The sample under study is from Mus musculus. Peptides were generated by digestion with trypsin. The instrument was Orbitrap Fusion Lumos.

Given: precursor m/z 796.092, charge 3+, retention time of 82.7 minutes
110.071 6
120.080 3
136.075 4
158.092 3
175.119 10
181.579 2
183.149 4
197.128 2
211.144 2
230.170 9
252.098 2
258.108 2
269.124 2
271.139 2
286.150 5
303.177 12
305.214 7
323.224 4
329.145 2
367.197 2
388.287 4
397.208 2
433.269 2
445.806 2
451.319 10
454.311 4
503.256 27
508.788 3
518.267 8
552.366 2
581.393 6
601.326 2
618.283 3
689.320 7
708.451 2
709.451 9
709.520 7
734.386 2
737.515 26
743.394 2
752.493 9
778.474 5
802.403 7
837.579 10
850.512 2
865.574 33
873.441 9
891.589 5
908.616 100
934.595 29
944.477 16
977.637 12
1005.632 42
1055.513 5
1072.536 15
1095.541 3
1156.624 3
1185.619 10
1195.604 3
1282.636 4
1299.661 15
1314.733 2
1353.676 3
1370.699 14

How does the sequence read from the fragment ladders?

The precursor at m/z 796.092 with charge 3+ has a neutral mass of 2385.254 Da.

y-ion series, C-terminus onward, starting at 19.018 (water plus a proton):
y1 175.119: +156.101 = R
y2 303.177: +128.058 = Q
y4 503.256: +200.079 = perhaps A + E (order unknown)
y5 618.283: +115.027 = D
y6 689.320: +71.037 = A
y7 802.403: +113.083 = L/I
y8 873.441: +71.038 = A
y9 944.477: +71.036 = A
y10 1072.536: +128.059 = Q
y11 1185.619: +113.083 = L/I
y12 1299.661: +114.042 = N
y13 1370.699: +71.038 = A
Remaining mass between the last y ion and MH+: 1015.56 = a gap of unknown composition

b series from the N-terminal end, starting value H+ (1.007):
b1 737.515: +736.508 = K(+304.21) with the terminal +304.21
b2 865.574: +128.059 = Q
b 1314.733: +449.159 = a gap of unknown composition

Given the precursor mass, the b ion at 865.574 and the y ion at 1370.699 break bonds that are 151.00 apart: C(+47.98)

That gives (+304.21)-K(+304.21)QC(+47.98)ANLQAALAD(200.079 Da)QR; these steps do not settle the rest. Leu and Ile weigh the same, so both are written L.

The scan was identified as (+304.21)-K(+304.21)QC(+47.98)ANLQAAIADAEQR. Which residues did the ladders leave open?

200.079 = AE (calculated 200.080)
The peptide's calculated mass is 2385.257 Da.

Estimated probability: 90%
Fragment annotation: 158.092: y1-NH3 | 175.119: y1 | 258.108: internal-EQ | 271.139: internal-QAA | 286.150: y2-NH3 | 303.177: y2 | 305.214: tag ion | 329.145: internal-AEQ | 503.256: y4 | 508.788: b3²⁺ | 601.326: b5²⁺ | 618.283: y5 | 689.320: y6 | 709.520: a1 | 737.515: b1 | 802.403: y7 | 837.579: a2 | 865.574: b2 | 873.441: y8 | 944.477: y9 | 1055.513: y10-NH3 | 1072.536: y10 | 1185.619: y11 | 1282.636: y12-NH3 | 1299.661: y12 | 1314.733: b6 | 1353.676: y13-NH3 | 1370.699: y13